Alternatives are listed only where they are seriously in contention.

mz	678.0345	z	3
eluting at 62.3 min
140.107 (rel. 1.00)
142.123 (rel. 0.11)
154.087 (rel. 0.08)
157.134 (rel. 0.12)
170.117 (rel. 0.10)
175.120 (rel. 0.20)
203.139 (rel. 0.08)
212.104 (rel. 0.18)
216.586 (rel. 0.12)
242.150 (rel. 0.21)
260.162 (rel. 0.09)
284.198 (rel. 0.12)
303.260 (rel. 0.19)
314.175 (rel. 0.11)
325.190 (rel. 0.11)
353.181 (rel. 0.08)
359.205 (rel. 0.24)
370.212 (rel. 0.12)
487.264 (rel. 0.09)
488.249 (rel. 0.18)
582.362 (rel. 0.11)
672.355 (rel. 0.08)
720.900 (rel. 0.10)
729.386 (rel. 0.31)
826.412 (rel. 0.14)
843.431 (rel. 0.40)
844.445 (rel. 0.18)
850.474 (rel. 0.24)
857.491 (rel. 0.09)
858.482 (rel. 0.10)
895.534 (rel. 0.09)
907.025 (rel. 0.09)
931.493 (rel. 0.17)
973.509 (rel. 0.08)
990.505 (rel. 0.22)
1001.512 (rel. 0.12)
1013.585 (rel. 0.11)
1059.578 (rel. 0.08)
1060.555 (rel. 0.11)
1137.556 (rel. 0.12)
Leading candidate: IQQLVK(prop)EFFNGK(prop)EPSR
P(correct): 0.90
Also possible: none found
Organism: Homo sapiens
Order not shown by the fragments: I1-Q2, L4-V5, K6-E7, P14-S15
Peak labels: 175.120: y1, 242.150: b2, 353.181: b3-NH3, 359.205: y3, 370.212: b3, 488.249: y4, 582.362: b5, 672.355: y5, 729.386: y6, 826.412: y7-NH3, 843.431: y7, 895.534: b7, 990.505: y8, 1137.556: y9

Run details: The sample was prepared from Homo sapiens. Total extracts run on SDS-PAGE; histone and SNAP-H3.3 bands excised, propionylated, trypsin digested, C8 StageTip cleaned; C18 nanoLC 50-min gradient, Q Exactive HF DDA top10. The sample: strain: U2OS; material: cells (histone gel bands from total extract). The sample was digested using trypsin. Spectra were recorded on Q Exactive HF using HCD fragmentation.